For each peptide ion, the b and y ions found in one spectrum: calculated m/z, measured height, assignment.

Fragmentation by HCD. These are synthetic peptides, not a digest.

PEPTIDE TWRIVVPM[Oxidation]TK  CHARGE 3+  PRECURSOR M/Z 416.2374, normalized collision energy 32
147.113 11 y1
222.621 5 b3++
246.628 14 y4++
248.160 19 y2
279.163 8 b4++
288.134 4 b2
328.698 4 b5++
395.196 13 y3
444.235 34 b3
480.289 8 y8++
492.249 100 y4
557.319 41 b4
573.329 16 y9++
591.317 11 y5
656.388 69 b5
690.385 1 y6
755.456 6 b6

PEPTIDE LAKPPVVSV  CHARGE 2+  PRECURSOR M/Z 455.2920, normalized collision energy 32
118.086 44 y1
185.128 11 b2
205.118 100 y2
254.168 6 b5++
304.187 2 y3
313.223 2 b3
410.276 8 b4
500.308 3 y5
507.329 3 b5
597.361 34 y6
606.397 40 b6
705.466 28 b7
725.456 39 y7
792.498 8 b8

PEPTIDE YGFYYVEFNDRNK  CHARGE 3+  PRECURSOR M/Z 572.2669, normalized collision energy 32
147.113 11 y1
221.092 54 b2
261.156 7 y2
368.160 57 b3
397.201 11 y6++
417.257 25 y3
461.723 18 y7++
511.257 43 y8++
531.224 14 b4
532.284 11 y4
592.788 82 y9++
646.327 36 y5
674.320 71 y10++
747.854 32 y11++
776.365 86 y12++
793.395 64 y6
922.438 100 y7
1021.506 71 y8
1184.569 36 y9
1347.633 7 y10

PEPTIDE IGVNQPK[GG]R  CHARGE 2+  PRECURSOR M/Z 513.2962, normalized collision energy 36
171.113 20 b2
175.119 17 y1
270.181 6 b3
378.709 2 y5++
384.224 5 b4
417.257 3 y2
428.243 1 y6++
456.754 1 y7++
512.283 2 b5
514.310 100 y3
642.368 25 y4
756.411 77 y5
855.480 13 y6
912.501 63 y7

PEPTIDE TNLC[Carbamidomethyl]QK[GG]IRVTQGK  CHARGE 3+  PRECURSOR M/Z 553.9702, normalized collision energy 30
147.113 7 y1
204.134 11 y2
216.098 57 b2
329.182 12 b3
332.193 4 y3
344.709 5 y6++
401.251 7 y7++
433.241 5 y4
522.320 12 y8++
532.309 3 y5
564.801 2 b8++
586.349 27 y9++
666.364 100 y10++
688.410 8 y6
722.906 94 y11++
728.888 6 b11++
757.399 6 b12++
779.928 10 y12++
801.494 7 y7
1043.632 4 y8
1128.594 2 b8
1171.691 3 y9

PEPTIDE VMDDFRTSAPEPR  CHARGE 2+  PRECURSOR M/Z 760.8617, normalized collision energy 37
175.119 16 y1
231.116 3 b2
272.172 100 y2
346.143 1 b3
461.170 2 b4
498.267 6 y4
530.780 38 y9++
569.304 4 y5
588.294 12 y10++
645.807 1 y11++
656.336 7 y6
711.328 1 y12++
757.384 13 y7
764.340 4 b6
952.419 2 b8
1023.456 6 b9
1120.509 1 b10
1249.552 26 b11

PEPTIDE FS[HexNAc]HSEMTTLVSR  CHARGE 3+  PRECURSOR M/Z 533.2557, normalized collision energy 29
175.119 5 y1
262.151 9 y2
361.219 10 y3
474.303 8 y4
575.351 9 y5
580.790 100 y10++
676.399 15 y6
807.439 17 y7
936.482 26 y8
1023.514 52 y9
1160.573 2 y10

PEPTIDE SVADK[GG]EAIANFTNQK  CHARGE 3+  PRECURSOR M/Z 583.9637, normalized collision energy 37
147.113 21 y1
187.108 94 b2
195.111 3 y3++
258.145 53 b3
275.171 26 y2
389.214 58 y3
490.262 85 y4
615.310 5 b5
637.330 70 y5
689.360 3 y11++
744.352 7 b6
751.373 65 y6
815.389 34 b7
822.410 100 y7
928.473 5 b8
935.495 34 y8
1006.532 32 y9
1135.574 18 y10

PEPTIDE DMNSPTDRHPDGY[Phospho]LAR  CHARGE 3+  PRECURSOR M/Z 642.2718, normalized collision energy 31
175.119 14 y1
247.075 23 b2
361.118 15 b3
436.189 58 y7++
448.150 8 b4
504.719 2 y8++
527.722 7 b9++
582.769 28 y9++
633.762 10 b11++
640.283 6 y10++
659.291 32 y5
739.333 100 y12++
774.318 24 y6
782.849 57 y13++
839.870 70 y14++
871.371 26 y7
875.848 2 b15++
917.378 6 b8
1054.437 22 b9

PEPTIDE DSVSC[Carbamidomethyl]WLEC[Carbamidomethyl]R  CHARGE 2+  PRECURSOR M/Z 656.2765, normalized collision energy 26
175.119 6 y1
203.066 14 b2
302.135 10 b3
335.150 21 y2
389.167 12 b4
462.197 9 y6++
464.192 38 y3
505.713 11 y7++
549.197 3 b5
555.247 13 y8++
577.276 36 y4
735.277 3 b6
763.356 49 y5
848.361 2 b7
923.386 40 y6
977.403 1 b8
1010.418 100 y7
1109.487 7 y8

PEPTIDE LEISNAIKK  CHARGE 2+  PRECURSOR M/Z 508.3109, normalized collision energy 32
147.113 11 y1
243.134 82 b2
275.208 17 y2
330.706 1 y6++
356.218 3 b3
387.248 14 y7++
451.769 10 y8++
573.372 9 y5
628.330 4 b6
660.404 54 y6
773.488 100 y7
902.531 29 y8